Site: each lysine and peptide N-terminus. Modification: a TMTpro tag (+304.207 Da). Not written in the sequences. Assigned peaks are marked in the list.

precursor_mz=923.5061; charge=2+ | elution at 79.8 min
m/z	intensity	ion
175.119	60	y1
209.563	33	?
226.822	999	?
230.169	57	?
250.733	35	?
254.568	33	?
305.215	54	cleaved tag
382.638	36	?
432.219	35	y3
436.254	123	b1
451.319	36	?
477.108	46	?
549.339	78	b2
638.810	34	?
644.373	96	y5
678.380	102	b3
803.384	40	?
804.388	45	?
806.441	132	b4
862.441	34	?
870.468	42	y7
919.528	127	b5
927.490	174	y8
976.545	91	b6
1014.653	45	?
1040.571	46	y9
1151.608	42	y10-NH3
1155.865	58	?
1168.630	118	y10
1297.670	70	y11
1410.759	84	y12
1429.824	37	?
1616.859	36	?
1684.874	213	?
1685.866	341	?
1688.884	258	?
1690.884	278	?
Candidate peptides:
1) MLEQLGPELVQER, 70%
2) MIEQLGPELVQER, 30%
I/L variants: identical fragment masses.
Measured neutral mass: 1844.998 Da

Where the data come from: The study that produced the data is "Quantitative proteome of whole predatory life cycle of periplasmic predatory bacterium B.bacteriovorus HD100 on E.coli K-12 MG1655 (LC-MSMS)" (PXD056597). In terms of species, the sample is from Bdellovibrio bacteriovorus HD100. The proteins had been digested by trypsin. The mass spectrometer used for acquisition was Orbitrap Fusion Lumos.